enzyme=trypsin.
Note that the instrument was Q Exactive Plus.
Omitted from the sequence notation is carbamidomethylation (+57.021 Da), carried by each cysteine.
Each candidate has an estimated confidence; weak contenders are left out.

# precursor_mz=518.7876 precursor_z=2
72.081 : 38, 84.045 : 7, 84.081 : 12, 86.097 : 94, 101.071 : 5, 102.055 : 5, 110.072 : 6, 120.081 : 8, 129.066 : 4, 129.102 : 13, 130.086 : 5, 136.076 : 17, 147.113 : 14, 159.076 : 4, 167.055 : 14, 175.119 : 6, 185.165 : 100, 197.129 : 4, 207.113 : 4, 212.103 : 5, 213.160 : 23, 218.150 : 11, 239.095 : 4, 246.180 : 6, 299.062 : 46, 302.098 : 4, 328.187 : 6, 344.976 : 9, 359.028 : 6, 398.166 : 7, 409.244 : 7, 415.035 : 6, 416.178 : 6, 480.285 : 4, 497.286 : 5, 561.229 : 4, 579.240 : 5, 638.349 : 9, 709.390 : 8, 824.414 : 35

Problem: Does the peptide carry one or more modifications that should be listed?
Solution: None to report.

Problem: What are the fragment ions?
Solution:
ion	m/z
y1 +K	147.113
y2 +V	246.180
y3 +Y	409.244
y4 +A	480.285
y6 +GT	638.349
y7 +A	709.390
y8 +D	824.414
b2 +LV	213.160
b3 +D	328.187
y1-H2O	129.102
y1-NH3	130.086
a2	185.165
int. AG-CO	101.071
int. AG	129.066
int. GT	159.076
Imm-V	72.081
Imm-K-NH3	84.081
Imm-L/I	86.097
Imm-Y	136.076

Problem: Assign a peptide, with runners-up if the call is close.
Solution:
#1 LVDAGTAYVK [99%]

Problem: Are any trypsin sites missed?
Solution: No site was missed.

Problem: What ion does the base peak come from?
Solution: Ion: a2. m/z: 185.165. Corresponds to the first 2 residues (LV), charge 1+, minus CO.

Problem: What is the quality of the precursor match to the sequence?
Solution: Taking 518.7873 as the calculated m/z, the error equals +0.6 ppm.